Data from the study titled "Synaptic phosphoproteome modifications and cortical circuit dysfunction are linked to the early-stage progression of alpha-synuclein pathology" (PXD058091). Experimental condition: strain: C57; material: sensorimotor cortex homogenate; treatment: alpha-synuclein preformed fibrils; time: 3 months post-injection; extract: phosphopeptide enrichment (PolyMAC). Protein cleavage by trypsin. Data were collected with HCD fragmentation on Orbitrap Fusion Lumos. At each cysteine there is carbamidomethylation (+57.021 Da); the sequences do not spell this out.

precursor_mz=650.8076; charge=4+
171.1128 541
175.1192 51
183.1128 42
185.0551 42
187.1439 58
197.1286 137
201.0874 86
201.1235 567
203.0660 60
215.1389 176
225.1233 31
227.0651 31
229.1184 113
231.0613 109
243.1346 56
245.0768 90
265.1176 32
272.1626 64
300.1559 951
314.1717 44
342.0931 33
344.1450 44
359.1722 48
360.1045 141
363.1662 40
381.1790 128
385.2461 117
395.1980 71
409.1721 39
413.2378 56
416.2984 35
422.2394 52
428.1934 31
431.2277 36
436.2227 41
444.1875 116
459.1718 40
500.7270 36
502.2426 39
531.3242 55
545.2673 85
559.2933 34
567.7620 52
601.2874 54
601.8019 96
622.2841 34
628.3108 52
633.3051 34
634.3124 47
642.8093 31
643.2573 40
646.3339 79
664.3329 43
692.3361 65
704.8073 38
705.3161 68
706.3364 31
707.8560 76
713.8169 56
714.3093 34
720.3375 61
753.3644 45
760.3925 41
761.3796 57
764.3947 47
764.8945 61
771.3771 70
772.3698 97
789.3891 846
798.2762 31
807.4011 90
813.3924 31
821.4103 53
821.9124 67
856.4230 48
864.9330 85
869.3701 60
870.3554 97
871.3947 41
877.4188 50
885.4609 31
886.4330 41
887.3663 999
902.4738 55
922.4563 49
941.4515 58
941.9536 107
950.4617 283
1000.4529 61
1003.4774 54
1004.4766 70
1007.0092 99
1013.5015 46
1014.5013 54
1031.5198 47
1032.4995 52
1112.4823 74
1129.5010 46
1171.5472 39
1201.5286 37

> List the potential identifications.
DLDDELGNSNLSRPQYHSHFQK - 0.99

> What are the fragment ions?
201.1235 [a2], 229.1184 [b2], 344.1450 [b3], 422.2394 [y3], 459.1718 [b4], 559.2933 [y4], 628.3108 [y5-18], 646.3339 [y5], 664.3329 [y10^2], 706.3364 [b13-18^2], 707.8560 [y11^2], 764.3947 [y12^2], 764.8945 [y12^2 13C], 821.4103 [y13^2], 821.9124 [y13^2 13C], 856.4230 [y14-17^2], 864.9330 [y14^2], 941.4515 [y16-18^2], 941.9536 [y16-17^2], 950.4617 [y16^2], 1007.0092 [y17^2], 1171.5472 [y9]